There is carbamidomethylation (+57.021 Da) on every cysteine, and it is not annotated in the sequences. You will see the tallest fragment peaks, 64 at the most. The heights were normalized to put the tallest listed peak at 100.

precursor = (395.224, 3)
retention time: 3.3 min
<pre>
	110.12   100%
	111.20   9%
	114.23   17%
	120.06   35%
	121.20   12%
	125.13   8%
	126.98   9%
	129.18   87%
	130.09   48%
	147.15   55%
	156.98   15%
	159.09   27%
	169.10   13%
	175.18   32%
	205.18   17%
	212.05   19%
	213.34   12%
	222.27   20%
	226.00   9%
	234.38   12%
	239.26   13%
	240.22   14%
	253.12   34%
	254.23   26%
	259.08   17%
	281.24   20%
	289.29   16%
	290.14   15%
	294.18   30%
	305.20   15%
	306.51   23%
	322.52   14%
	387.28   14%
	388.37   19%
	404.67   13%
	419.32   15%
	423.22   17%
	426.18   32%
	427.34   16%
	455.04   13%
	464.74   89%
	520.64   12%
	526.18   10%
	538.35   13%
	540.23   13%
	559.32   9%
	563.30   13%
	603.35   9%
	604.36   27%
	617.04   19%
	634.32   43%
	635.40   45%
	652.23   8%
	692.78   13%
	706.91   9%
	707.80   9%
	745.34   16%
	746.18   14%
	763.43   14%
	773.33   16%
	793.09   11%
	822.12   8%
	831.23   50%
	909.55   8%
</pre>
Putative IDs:
- KQPPRPADFK - 0.99
Elemental formula: C54H86N16O14 | Calculated mass: 1182.6509 Da | Backbone bonds with an ion: 5 of 9 | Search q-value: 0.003 | Observed mass: 1182.650 Da | Order taken from the database: K1-Q2, P3-R5, P6-A7
Matched peaks: 120.06 imm. F | 129.18 b2^2 or y1-18 | 147.15 y1 | 205.18 y3^2 | 289.29 y5^2 | 294.18 y2 | 388.37 b7^2 | 464.74 y8^2 | 909.55 y8-18

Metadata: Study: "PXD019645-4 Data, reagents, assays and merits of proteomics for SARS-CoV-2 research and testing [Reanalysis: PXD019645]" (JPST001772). Cleaved with trypsin. MS used: Orbitrap Fusion Lumos. Fragment tolerance: 0.5 m/z.